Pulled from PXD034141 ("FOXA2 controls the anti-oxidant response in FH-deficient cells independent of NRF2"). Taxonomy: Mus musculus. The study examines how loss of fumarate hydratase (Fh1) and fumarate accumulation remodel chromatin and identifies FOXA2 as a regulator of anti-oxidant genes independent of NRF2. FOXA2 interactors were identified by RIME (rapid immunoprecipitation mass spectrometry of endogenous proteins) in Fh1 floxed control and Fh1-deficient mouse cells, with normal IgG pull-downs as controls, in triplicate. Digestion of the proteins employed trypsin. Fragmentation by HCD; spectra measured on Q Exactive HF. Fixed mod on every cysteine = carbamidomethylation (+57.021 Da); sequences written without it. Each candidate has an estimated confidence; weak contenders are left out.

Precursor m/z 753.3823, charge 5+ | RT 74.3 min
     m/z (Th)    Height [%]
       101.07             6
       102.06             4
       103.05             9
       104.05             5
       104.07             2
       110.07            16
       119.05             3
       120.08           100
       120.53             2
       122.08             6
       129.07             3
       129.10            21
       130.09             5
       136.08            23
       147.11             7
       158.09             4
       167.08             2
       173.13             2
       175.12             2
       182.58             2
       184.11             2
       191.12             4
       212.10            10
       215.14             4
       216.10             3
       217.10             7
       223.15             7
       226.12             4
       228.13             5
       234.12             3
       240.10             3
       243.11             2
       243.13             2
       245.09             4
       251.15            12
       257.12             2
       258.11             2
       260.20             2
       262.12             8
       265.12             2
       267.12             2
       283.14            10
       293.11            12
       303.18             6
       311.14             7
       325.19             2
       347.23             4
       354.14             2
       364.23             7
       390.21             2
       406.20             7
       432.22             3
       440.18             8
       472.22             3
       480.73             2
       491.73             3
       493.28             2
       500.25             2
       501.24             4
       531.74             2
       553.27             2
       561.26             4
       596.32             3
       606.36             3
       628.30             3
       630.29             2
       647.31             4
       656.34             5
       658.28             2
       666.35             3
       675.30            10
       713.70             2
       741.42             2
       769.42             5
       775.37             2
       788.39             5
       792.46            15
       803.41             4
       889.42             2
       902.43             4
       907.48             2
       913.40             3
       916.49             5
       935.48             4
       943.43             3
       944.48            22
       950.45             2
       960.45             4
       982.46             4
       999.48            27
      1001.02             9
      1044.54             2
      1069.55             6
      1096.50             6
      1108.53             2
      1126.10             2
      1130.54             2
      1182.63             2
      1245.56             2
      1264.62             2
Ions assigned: 147.11 = y1+, 260.20 = y2+, 347.23 = y3+, 792.46 = y7+, 907.48 = y8+, 596.32 = y10++, 944.48 = y16++, 1001.02 = y17++, 1069.55 = y18++, 1126.10 = y19++, 1182.63 = y20++, 262.12 = b2+, 390.21 = b3+, 647.31 = b5+, 775.37 = b6+, 889.42 = b7+, 960.45 = b8+, 480.73 = b8++, 129.10 = y1-H2O+, 130.09 = y1-NH3+, 935.48 = y16-H2O++, 245.09 = b2-NH3+, 501.24 = b4-H2O+, 630.29 = b5-NH3+, 943.43 = b8-NH3+, 472.22 = b8-NH3++, 234.12 = a2+, 184.11 = internal PN-CO, 212.10 = internal PN, 215.14 = internal EI-CO, 216.10 = internal QS, 223.15 = internal LH-CO, 228.13 = internal NL, 240.10 = internal EQ-H2O, 243.11 = internal QN, 243.13 = internal EI, 251.15 = internal LH, 257.12 = internal QQ, 258.11 = internal EQ, 265.12 = internal YE-CO, 283.14 = internal FY-CO, 293.11 = internal YE, 311.14 = internal FY, 325.19 = internal LPN, 364.23 = internal ILH, 406.20 = internal YEI, 440.18 = internal FYE, 493.28 = internal EILH, 500.25 = internal NKEQ, 553.27 = internal FYEI, 101.07 = immonium Q, 102.06 = immonium E, 110.07 = immonium H, 120.08 = immonium F, 136.08 = immonium Y
Interpretation: FNKEQQNAFYEILHLPNLNEEQRN(+0.98)GFIQSLK
P(correct): 95%
Mods: deamidation on N24; Chemical formula: C169H256N46O52; Calculated monoisotopic mass: 3761.8802 Da; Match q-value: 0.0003; Protein: Immunoglobulin G-binding protein A (spa, P38507); Protein positions: 216-246; Protein's organism: Staphylococcus aureus; Stretches of unproven order: F1-N2, E4-Q5, F9-E11, P16-E21, Q22-R23, G25-Q28